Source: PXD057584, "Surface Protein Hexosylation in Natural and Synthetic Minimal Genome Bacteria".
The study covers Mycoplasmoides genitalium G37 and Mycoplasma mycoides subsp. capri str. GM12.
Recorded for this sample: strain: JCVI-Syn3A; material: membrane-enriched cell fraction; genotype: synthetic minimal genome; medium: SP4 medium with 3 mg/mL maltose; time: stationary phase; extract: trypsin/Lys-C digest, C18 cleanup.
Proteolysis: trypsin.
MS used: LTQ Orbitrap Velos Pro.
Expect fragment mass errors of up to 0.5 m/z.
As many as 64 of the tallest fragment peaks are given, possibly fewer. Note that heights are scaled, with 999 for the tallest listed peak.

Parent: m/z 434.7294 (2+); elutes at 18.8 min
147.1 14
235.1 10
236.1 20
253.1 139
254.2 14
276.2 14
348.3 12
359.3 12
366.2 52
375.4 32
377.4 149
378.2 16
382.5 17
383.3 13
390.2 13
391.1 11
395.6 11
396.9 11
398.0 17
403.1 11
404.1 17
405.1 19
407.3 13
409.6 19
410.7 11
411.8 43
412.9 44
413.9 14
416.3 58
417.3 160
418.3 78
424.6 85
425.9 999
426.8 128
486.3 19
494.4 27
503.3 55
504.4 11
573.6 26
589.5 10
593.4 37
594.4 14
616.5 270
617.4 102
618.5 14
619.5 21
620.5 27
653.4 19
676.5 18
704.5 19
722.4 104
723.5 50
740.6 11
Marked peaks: 375.4 [y3 +VEK] | 503.3 [y4 +Q] | 616.5 [y5 +L] | 377.4 [y6 2+ +H] | 253.1 [b2 +DH] | 366.2 [b3 +L] | 494.4 [b4 +Q] | 593.4 [b5 +V] | 722.4 [b6 +E] | 425.9 [precursor-H2O 2+] | 504.4 [y4 isotope] | 594.4 [b5 isotope] | 617.4 [y5 isotope] | 723.5 [b6 isotope]
Proposed sequence: DHLQVEK (0.99)
Molecular formula: C37H61N11O13 | Calculated mass: 867.4450 Da | Precursor error: -0.9 ppm | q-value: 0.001 | Source protein: Valine--tRNA ligase (valS, Q6MTU2) | Observed mass: 867.444 Da | Peptide ends: one end was not made by the enzyme